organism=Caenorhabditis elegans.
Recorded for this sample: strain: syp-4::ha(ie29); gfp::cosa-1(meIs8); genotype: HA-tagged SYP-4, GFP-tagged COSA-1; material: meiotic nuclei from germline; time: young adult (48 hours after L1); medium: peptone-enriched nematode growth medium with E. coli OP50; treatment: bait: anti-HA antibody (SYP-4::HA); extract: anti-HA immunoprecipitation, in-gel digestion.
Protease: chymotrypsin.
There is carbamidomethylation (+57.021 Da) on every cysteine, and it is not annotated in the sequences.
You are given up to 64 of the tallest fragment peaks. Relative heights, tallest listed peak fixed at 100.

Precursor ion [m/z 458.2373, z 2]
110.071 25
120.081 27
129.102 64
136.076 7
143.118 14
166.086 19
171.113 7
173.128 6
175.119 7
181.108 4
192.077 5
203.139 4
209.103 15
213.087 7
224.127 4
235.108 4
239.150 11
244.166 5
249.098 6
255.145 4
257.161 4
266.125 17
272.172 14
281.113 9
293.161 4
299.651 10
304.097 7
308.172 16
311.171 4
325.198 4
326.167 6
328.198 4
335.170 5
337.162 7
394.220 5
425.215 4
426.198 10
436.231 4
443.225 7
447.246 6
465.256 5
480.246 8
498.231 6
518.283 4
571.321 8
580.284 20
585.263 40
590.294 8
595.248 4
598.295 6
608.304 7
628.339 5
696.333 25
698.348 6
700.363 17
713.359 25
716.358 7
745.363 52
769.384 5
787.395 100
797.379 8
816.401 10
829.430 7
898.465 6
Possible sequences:
1. VAHQKADF	99%
Molecular formula: C41H62N12O12; Error: -1.1 ppm; Bonds covered: 6 of 7; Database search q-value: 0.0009; Protein match: Protein pid-3 (pid-3, O76616); Residues: 2-9
Peak assignments: 110.071 immonium H | 120.081 immonium F | 143.118 a_2 | 166.086 y_1 | 171.113 b_2 | 281.113 y_2 | 308.172 b_3 | 328.198 QKA internal | 337.162 AHQ internal | 394.220 HQK internal | 436.231 b_4 | 443.225 QKAD internal | 465.256 AHQK internal | 480.246 y_4 | 590.294 y_5-18 | 608.304 y_5 | 745.363 y_6 | 816.401 y_7